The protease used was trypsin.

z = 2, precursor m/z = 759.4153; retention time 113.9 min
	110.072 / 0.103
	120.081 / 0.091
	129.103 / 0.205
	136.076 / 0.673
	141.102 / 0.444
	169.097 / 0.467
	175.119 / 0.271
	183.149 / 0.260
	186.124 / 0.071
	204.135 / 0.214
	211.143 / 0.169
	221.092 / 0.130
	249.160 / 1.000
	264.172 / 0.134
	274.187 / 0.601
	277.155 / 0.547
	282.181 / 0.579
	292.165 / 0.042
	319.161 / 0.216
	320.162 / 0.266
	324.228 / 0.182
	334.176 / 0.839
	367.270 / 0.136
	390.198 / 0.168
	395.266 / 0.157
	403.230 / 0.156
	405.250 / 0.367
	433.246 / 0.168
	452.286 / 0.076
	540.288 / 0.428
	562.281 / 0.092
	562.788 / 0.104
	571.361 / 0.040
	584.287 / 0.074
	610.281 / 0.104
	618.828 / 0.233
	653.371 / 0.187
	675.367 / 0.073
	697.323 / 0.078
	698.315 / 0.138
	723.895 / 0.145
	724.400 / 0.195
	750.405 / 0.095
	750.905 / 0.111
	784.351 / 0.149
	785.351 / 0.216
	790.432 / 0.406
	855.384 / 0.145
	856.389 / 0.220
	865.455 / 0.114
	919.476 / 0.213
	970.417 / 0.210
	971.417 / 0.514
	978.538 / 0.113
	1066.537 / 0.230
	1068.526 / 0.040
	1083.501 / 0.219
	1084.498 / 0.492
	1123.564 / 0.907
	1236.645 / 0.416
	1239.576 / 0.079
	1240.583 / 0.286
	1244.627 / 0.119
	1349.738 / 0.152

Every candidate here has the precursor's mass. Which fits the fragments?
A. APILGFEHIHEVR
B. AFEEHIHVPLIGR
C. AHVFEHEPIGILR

Answer: A

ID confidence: very strong, 99%
Peaks accounted for: imm(H) at 110.072; imm(F) at 120.081; a2 at 141.102; b2 at 169.097; y1 at 175.119; internal PI-CO at 183.149; internal PI at 211.143; b3-H2O at 264.172; y2 at 274.187; b3 at 282.181; internal PIL at 324.228; a4 at 367.270; b4 at 395.266; y3 at 403.230; b5 at 452.286; y4 at 540.288; y9++ at 562.281; y9++ iso1 at 562.788; y10++ at 618.828; y5 at 653.371; y11++ at 675.367; y12++ at 723.895; y12++ iso1 at 724.400; parent-H2O++ at 750.405; parent-NH3++ at 750.905; y6 at 790.432; b8 at 865.455; y7 at 919.476; b9 at 978.538; y8 at 1066.537; y9 at 1123.564; y10 at 1236.645; y11 at 1349.738